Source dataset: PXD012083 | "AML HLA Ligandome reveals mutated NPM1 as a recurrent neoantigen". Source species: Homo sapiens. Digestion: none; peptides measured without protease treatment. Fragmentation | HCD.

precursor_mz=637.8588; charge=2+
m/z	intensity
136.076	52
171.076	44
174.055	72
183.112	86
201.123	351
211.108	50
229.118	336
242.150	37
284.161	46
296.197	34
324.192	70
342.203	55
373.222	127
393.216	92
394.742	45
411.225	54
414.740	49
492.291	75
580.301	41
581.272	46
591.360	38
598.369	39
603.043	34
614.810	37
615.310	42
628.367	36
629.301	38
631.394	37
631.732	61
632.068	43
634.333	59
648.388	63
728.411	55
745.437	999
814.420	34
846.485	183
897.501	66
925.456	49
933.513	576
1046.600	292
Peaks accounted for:
mz,ion
745.437,y7
933.513,y9
201.123,a2
229.118,b2
1046.600,y10
846.485,y8
373.222,y7++
492.291,y4
324.192,b3-H2O
648.388,y6
728.411,y7-NH3
342.203,b3
411.225,b4-H2O
211.108,b2-H2O
414.740,y8-H2O++
591.360,y5
Possible identities:
- EVISTPGVVARF, probability 0.99
Formula: C58H95N15O17
Monoisotopic mass: 1273.7030 Da
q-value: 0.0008
Source protein: Importin subunit alpha-5 (KPNA1, P52294)
Protein positions: 120-131
Measured neutral mass: 1273.703 Da
Residues the ladder does not order: E1-V2, V9-F12